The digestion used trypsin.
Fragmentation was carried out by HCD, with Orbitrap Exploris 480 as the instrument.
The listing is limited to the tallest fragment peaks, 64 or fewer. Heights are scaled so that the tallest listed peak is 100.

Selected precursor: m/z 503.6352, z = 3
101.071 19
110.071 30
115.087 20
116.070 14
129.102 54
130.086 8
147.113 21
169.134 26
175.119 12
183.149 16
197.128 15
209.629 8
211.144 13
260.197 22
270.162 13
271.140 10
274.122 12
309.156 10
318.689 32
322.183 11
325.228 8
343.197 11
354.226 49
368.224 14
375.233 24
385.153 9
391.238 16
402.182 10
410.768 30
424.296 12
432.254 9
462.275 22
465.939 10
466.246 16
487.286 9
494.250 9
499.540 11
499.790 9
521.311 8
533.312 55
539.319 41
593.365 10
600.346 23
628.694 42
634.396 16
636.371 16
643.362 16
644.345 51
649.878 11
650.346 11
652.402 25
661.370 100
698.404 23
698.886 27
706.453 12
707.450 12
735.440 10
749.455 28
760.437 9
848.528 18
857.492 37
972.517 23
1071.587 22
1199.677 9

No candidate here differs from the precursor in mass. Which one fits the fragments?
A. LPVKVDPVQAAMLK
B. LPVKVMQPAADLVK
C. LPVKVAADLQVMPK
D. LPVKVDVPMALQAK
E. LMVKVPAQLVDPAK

A, which is LPVKVDPVQAAMLK. b and y ions that find a matching peak: 19 for A, 8 for B, 8 for C, 12 for D and 2 for E.

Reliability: firm, 99%
Fragment ions: 101.071 = Q immonium | 129.102 = y1-H2O | 130.086 = y1-NH3 | 147.113 = y1 | 169.134 = int PV-CO | 183.149 = a2 | 197.128 = int PV | 211.144 = b2 | 260.197 = y2 | 271.140 = int QAA | 274.122 = int AAM | 343.197 = int KVD | 375.233 = b7 2+ | 391.238 = y3 | 402.182 = int QAAM | 462.275 = y4 | 465.939 = y13 3+ | 533.312 = y5 | 539.319 = int PVKVD | 600.346 = y11 2+ | 634.396 = b6-H2O | 636.371 = int PVKVDP | 644.345 = y6-NH3 | 649.878 = y12 2+ | 652.402 = b6 | 661.370 = y6 | 698.404 = y13 2+ | 749.455 = b7 | 760.437 = y7 | 848.528 = b8 | 857.492 = y8 | 972.517 = y9 | 1071.587 = y10 | 1199.677 = y11